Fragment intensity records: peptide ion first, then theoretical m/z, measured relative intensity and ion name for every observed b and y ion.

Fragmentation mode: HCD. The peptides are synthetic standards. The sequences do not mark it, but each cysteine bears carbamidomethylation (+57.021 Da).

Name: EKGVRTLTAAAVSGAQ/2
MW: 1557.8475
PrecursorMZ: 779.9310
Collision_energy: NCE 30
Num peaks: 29
147.0764 100 y1
218.1135 32 y2
258.1448 2 b2
275.1350 12 y3
315.1663 10 b3
362.1670 35 y4
461.2354 11 y5
478.7798 3 b9^2+
514.2984 16 b10^2+
532.2725 5 y6
549.8170 45 b11^2+
570.3358 3 b5
599.3511 18 b12^2+
642.8671 11 b13^2+
671.3779 12 b14^2+
671.3835 12 b6
706.8964 14 b15^2+
715.4097 2 y15^2+
784.4676 5 b7
885.5153 3 b8
956.5524 7 b9
1027.5895 14 b10
1098.6266 31 b11
1145.6273 2 y12
1197.6949 36 b12
1284.7271 11 b13
1301.7172 5 y14
1341.7485 10 b14
1412.7856 14 b15

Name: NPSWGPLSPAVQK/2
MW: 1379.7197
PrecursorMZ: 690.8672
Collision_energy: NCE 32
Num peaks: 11
147.1128 40 y1
212.1030 66 b2
275.1714 29 y2
299.1350 11 b3
420.2529 9 y8^2+
542.3297 82 y5
629.3617 13 y6
839.4985 52 y8
896.5200 100 y9
1082.5994 40 y10
1169.6313 12 y11

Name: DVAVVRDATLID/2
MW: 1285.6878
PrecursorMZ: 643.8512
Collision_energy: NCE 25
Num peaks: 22
134.0448 2 y1
215.1026 12 b2
247.1288 37 y2
286.1397 14 b3
360.2129 3 y3
385.2082 7 b4
461.2606 2 y4
464.2484 10 b9^2+
484.2766 1 b5
520.7904 9 b10^2+
536.8035 1 y10^2+
577.3324 3 b11^2+
640.3777 2 b6
755.4046 1 b7
803.4258 4 y7
826.4418 9 b8
902.4942 13 y8
927.4894 26 b9
1001.5626 6 y9
1040.5735 100 b10
1072.5997 10 y10
1153.6576 1 b11

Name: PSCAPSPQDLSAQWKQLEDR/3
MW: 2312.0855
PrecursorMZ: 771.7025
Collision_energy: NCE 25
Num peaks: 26
175.1190 5 y1
185.0921 8 b2
290.1459 4 y2
345.1227 12 b3
416.1598 32 b4
419.1885 1 y3
487.7563 1 y7^2+
513.2126 2 b5
532.2725 2 y4
587.3042 1 y9^2+
600.2446 4 b6
630.8202 2 y10^2+
660.3311 4 y5
687.3622 6 y11^2+
744.8757 1 y12^2+
788.4261 5 y6
857.4314 21 y14^2+
900.9474 8 y15^2+
949.4738 100 y16^2+
974.5054 3 y7
984.9923 25 y17^2+
1065.0077 14 y18^2+
1069.9943 2 b19^2+
1108.5237 13 y19^2+
1173.6011 2 y9
1260.6332 2 y10

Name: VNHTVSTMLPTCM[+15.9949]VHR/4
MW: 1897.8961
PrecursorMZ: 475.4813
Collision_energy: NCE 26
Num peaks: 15
175.1190 8 y1
306.1424 20 y7^3+
410.1837 2 y6^2+
450.2105 3 y11^3+
452.2252 6 b4
458.7100 100 y7^2+
515.2521 17 y8^2+
551.2936 10 b5
558.2817 3 y4
638.3256 3 b6
718.3123 9 y5
739.3734 7 b7
819.3600 7 y6
870.4138 11 b8
916.4128 6 y7